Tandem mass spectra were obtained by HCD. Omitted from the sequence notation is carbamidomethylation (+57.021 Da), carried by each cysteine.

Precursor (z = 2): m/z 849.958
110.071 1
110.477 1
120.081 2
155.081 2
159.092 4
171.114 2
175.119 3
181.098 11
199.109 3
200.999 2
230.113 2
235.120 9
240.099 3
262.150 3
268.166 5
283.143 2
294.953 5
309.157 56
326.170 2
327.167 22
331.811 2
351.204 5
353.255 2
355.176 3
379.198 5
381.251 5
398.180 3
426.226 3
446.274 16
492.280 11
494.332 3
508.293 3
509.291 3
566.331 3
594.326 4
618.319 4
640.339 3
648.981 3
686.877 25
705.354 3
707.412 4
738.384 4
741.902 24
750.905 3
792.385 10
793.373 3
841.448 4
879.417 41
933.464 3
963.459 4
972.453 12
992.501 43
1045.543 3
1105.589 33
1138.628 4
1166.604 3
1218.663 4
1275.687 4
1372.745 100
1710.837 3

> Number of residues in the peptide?
The peptide is 17 residues long.

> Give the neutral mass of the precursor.
That works out to 1697.901 Da: (m/z − 1.00728) × 2.

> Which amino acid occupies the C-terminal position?
Arginine [R].

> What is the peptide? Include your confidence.
PTQPGLLLSSSGDGTLR [99%]

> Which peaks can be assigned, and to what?
1372.745,y14
309.157,b3-H2O
992.501,y10
879.417,y9
1105.589,y11
686.877,y14^2
741.902,y15-H2O^2
327.167,b3
446.274,y4
181.098,b2-H2O
792.385,y8
381.251,internal PGLL
268.166,internal PGL
1275.687,y13
618.319,y6
594.326,b6
841.448,precursor-NH3^2
707.412,b7
1218.663,y12
705.354,y7
566.331,a6
175.119,y1
199.109,b2
750.905,y15^2
494.332,internal PGLLL
283.143,internal QPG
155.081,internal PG
230.113,internal TQ
171.114,a2

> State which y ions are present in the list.
y1, y4, y6, y7, y8, y9, y10, y11, y12, y13, y14 and y15.

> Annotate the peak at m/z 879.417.
m/z 879.417 represents y9, namely the last 9 residues (SSSGDGTLR), charge 1+.

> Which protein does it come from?
tRNA (guanine-N(7)-)-methyltransferase non-catalytic subunit WDR4 (WDR4, P57081), residues 198 to 214.